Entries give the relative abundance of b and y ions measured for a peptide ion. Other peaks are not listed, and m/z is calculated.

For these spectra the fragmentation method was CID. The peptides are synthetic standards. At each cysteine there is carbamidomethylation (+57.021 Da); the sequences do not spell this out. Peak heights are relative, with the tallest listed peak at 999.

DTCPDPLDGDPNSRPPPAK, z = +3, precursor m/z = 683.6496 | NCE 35
217.082  48 "b2"
218.150  17 "y2"
255.158  9 "y5++"
315.203  43 "y3"
333.208  62 "y6++"
377.113  273 "b3"
412.255  26 "y4"
474.165  67 "b4"
482.272  426 "y9++"
509.308  72 "y5"
568.296  180 "y11++"
589.192  95 "b5"
625.810  130 "y12++"
665.409  999 "y6"
686.245  4 "b6"
730.878  675 "y14++"
752.441  31 "y7"
770.820  28 "b14++"
788.392  136 "y15++"
799.329  57 "b7"
866.484  50 "y8"
867.873  53 "b16++"
916.933  484 "y17++"
951.918  90 "b18++"
963.537  64 "y9"
967.457  30 "y18++"
1086.404  42 "b10"
1135.585  12 "y11"
1250.612  2 "y12"
1460.749  5 "y14"

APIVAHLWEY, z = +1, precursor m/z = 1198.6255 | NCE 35
381.250  26 "b4"
452.287  27 "b5"
497.203  12 "y3"
589.346  233 "b6"
610.287  7 "y4"
702.430  757 "b7"
747.346  184 "y5"
818.383  115 "y6"
888.509  621 "b8"
917.452  137 "y7"
1017.552  999 "b9"
1030.536  28 "y8"
1127.588  23 "y9"

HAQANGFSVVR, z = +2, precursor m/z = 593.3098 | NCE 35
175.119  21 "y1"
209.103  407 "b2"
274.187  32 "y2"
290.135  1 "b6++"
304.182  1 "y5++"
337.162  59 "b3"
363.670  7 "b7++"
373.256  20 "y3"
407.186  13 "b8++"
408.199  78 "b4"
425.233  7 "y8++"
456.720  4 "b9++"
460.288  84 "y4"
489.262  3 "y9++"
506.254  7 "b10++"
522.242  63 "b5"
524.780  20 "y10++"
579.263  18 "b6"
607.356  40 "y5"
664.378  161 "y6"
726.332  33 "b7"
778.421  249 "y7"
813.364  15 "b8"
849.458  520 "y8"
912.432  38 "b9"
977.516  999 "y9"
1011.501  71 "b10"
1048.553  331 "y10"

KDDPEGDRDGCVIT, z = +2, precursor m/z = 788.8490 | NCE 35
233.150  4 "y2"
244.129  18 "b2"
332.218  1 "y3"
359.156  295 "b3"
456.209  9 "b4"
457.204  1 "b8++"
468.216  12 "y8++"
492.249  6 "y4"
514.718  10 "b9++"
543.228  15 "b10++"
549.270  23 "y5"
561.248  4 "y10++"
585.251  85 "b5"
609.775  18 "y11++"
623.244  43 "b11++"
642.273  16 "b6"
664.297  84 "y6"
672.778  301 "b12++"
724.802  23 "y13++"
729.320  999 "b13++"
757.300  210 "b7"
820.398  145 "y7"
913.401  19 "b8"
935.425  10 "y8"
992.447  83 "y9"
1028.428  173 "b9"
1085.449  11 "b10"
1121.489  8 "y10"
1218.542  787 "y11"
1245.480  3 "b11"
1333.569  98 "y12"
1344.548  16 "b12"
1448.596  63 "y13"
1457.633  1 "b13"

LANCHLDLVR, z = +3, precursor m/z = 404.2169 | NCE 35
175.119  15 "y1"
185.128  135 "b2"
194.139  1 "y3++"
274.187  11 "y2"
298.634  16 "b5++"
299.171  10 "b3"
308.195  14 "y5++"
355.176  12 "b6++"
376.724  44 "y6++"
387.271  32 "y3"
456.740  74 "y7++"
459.202  5 "b4"
469.232  3 "b8++"
502.298  53 "y4"
513.761  999 "y8++"
518.766  3 "b9++"
549.280  850 "y9++"
596.261  16 "b5"
615.382  24 "y5"
752.441  22 "y6"
824.372  1 "b7"
912.472  1 "y7"
937.456  1 "b8"

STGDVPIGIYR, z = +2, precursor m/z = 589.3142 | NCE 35
175.119  21 "y1"
189.087  34 "b2"
246.108  5 "b3"
311.190  2 "y5++"
338.182  237 "y2"
359.716  22 "y6++"
361.135  68 "b4"
409.250  18 "y7++"
451.266  18 "y3"
460.204  349 "b5"
466.764  5 "y8++"
495.274  34 "y9++"
508.288  80 "y4"
557.257  40 "b6"
621.372  22 "y5"
670.341  25 "b7"
718.425  999 "y6"
727.362  10 "b8"
817.493  83 "y7"
840.446  124 "b9"
932.520  25 "y8"
989.541  121 "y9"
1003.509  24 "b10"
1090.589  1 "y10"

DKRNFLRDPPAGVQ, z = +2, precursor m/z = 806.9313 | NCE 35
244.129  1 "b2"
246.145  2 "y2"
303.166  2 "y3"
374.203  3 "y4"
400.230  4 "b3"
420.222  1 "y8++"
465.767  9 "b7++"
471.256  32 "y5"
514.273  5 "b4"
523.281  24 "b8++"
550.298  12 "y10++"
568.309  999 "y6"
571.807  1 "b9++"
607.320  1 "y11++"
620.333  10 "b10++"
655.852  11 "b11++"
661.342  7 "b5"
683.336  9 "y7"
684.363  10 "b12++"
685.370  29 "y12++"
733.897  74 "b13++"
749.418  768 "y13++"
774.426  21 "b6"
839.437  5 "y8"
930.527  175 "b7"
952.521  6 "y9"
1045.554  587 "b8"
1099.589  10 "y10"
1142.607  1 "b9"
1213.632  22 "y11"
1239.659  6 "b10"
1310.696  2 "b11"
1367.718  1 "b12"
1369.734  1 "y12"
1466.786  2 "b13"

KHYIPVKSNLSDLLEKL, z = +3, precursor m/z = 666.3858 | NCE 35
195.123  1 "y3++"
215.116  2 "b3++"
260.197  51 "y2"
266.161  27 "b2"
308.207  2 "y5++"
320.184  2 "b5++"
389.239  23 "y3"
409.237  1 "y7++"
429.224  22 "b3"
433.766  16 "b7++"
465.779  5 "y8++"
477.282  12 "b8++"
502.324  33 "y4"
534.303  23 "b9++"
542.309  106 "b4"
590.846  46 "b10++"
615.408  85 "y5"
630.364  50 "y11++"
634.362  58 "b11++"
639.361  54 "b5"
691.875  38 "b12++"
728.424  305 "y13++"
730.435  32 "y6"
738.430  56 "b6"
748.417  54 "b13++"
784.967  95 "y14++"
804.959  197 "b14++"
817.467  103 "y7"
866.498  455 "y15++"
866.525  455 "b7"
869.480  428 "b15++"
930.551  31 "y8"
933.528  121 "b16++"
935.028  999 "y16++"
953.557  6 "b8"
1044.594  27 "y9"
1067.600  35 "b9"
1131.626  69 "y10"
1180.684  8 "b10"
1259.721  10 "y11"
1358.789  1 "y12"
1382.743  3 "b12"
1455.842  19 "y13"
1495.827  2 "b13"
1568.926  4 "y14"
1731.989  1 "y15"